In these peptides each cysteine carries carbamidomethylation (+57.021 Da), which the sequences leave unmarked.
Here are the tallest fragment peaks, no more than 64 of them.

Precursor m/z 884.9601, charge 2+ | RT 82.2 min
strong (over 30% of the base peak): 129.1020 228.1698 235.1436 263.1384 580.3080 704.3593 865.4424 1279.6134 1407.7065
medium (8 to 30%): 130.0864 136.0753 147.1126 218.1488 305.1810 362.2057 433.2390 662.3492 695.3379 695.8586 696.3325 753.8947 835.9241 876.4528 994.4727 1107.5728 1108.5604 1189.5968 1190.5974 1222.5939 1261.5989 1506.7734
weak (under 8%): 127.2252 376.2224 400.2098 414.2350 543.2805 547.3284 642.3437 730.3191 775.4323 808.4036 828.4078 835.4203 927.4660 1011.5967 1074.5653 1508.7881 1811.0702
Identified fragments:
- 1279.6134: y13
- 263.1384: b2
- 129.1020: y1-H2O
- 704.3593: y14++
- 235.1436: a2
- 580.3080: y6
- 1407.7065: y14
- 865.4424: y9
- 228.1698: int(VK)
- 695.3379: y7
- 994.4727: y10
- 753.8947: y15++
- 1107.5728: y11
- 136.0753: imm Y
- 305.1810: y3
- 433.2390: y5
- 1222.5939: y12
- 218.1488: y2
- 1190.5974: b11 isotope
- 147.1126: y1
- 1189.5968: b11
- 662.3492: b6
- 1261.5989: y13-H2O
- 362.2057: b3
- 1506.7734: y15
- 876.4528: precursor-NH3++
- 130.0864: y1-NH3
- 1074.5653: b10
- 547.3284: b5
- 414.2350: int(KGDL)
- 775.4323: b7
- 835.4203: y16++
- 376.2224: y4
Interpretation: VYVKGDLEGIDFGASAK
Estimated confidence: confident
Elemental formula: C80H125N19O26; Precursor mass error: +0.8 ppm; Explained intensity: 90%; Backbone bonds with an ion: 15 of 16; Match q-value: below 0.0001; Neutral mass: 1767.906 Da; Stretches of unproven order: G9-I10

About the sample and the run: Organism: Bacillus atrophaeus ATCC 9372. Recorded for this sample: strain: ATCC 9372; material: spores; extract: SDS-PAGE single band, trypsin digest. The protease here was trypsin. Mass spectrometer used: Q Exactive HF.